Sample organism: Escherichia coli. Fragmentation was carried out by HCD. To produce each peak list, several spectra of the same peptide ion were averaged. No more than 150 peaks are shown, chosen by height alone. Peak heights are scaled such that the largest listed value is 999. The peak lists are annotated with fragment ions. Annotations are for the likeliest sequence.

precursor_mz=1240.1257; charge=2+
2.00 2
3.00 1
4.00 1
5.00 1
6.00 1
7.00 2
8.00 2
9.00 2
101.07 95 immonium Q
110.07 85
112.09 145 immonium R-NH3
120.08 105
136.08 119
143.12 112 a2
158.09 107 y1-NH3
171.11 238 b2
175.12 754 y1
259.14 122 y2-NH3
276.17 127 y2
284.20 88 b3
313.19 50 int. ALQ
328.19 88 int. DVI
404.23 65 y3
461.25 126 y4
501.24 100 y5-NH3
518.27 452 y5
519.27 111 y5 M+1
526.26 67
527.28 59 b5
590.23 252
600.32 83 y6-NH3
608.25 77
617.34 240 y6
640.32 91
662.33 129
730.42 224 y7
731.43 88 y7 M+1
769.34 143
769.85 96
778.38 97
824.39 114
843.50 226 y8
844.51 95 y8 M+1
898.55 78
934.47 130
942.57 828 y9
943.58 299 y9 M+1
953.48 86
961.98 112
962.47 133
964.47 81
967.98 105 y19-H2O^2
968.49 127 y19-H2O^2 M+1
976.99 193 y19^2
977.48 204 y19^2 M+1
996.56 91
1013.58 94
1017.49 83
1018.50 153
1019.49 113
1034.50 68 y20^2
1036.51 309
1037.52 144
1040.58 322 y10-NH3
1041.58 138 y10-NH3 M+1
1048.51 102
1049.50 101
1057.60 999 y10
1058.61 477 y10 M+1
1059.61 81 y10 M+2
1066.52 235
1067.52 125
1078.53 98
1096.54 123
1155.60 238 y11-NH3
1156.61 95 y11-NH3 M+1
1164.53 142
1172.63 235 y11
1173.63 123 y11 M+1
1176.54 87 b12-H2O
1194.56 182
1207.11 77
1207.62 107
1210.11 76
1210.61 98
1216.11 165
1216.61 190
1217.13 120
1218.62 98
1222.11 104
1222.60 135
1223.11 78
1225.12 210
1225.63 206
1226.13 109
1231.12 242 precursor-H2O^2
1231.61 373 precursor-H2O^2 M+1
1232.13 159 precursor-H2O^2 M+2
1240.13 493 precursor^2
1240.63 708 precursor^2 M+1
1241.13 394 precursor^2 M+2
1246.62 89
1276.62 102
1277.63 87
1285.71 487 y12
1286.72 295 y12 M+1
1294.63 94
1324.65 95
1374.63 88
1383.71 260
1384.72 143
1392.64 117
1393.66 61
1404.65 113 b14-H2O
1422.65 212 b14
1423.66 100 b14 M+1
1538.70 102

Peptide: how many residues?
A total of 24 residues.

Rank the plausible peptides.
VALQDAGLSVSDIDDVILVGGQTR plus a potassium ion in place of a proton (+37.956 Da), site not determined [firm]

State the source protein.
Chaperone protein DnaK (dnaK, P0A6Y8), residues 322 to 345.

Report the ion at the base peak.
The peak at m/z 1057.60 belongs to y10, i.e. the last 10 residues (DVILVGGQTR), charge 1+.

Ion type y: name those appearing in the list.
y1, y2, y3, y4, y5, y6, y7, y8, y9, y10, y11, y12, y19 and y20.